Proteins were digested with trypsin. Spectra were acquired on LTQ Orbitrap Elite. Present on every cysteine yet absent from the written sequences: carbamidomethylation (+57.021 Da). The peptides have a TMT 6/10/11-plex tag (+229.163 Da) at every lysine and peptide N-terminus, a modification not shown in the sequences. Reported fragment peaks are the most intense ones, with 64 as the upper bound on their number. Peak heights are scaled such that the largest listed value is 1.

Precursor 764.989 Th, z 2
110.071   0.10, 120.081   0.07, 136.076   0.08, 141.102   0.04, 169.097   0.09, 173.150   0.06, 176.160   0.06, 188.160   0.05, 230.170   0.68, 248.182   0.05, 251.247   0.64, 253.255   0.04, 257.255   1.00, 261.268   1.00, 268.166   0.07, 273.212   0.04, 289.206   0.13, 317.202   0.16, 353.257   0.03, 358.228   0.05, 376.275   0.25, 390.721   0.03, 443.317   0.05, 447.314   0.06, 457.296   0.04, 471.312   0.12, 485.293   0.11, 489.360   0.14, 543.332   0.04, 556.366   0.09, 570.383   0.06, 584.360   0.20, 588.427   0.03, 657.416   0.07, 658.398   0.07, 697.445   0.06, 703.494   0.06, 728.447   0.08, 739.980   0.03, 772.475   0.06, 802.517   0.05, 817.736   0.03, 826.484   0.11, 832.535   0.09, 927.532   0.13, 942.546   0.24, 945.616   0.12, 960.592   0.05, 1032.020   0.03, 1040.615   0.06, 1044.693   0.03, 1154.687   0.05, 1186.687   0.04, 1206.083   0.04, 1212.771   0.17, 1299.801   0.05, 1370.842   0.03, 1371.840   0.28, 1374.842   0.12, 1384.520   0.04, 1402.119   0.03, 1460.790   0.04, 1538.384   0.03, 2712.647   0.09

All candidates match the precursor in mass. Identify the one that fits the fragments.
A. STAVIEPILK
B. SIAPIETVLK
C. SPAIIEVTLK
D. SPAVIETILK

The peptide is SPAVIETILK (D). Count of matched b and y ions: 8 for A, 6 for B, 7 for C and 14 for D.

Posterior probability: 0.99
Ion assignments:
230.17,tag ion
376.28,y1
584.36,b4
1212.77,y9
317.20,b1
489.36,y2
289.21,a1
927.53,b7
945.62,y6
826.48,b6
485.29,b3
832.54,y5
556.37,a4
268.17,int PAV
703.49,y4
1040.62,b8
697.45,b5
457.30,a3
1044.69,y7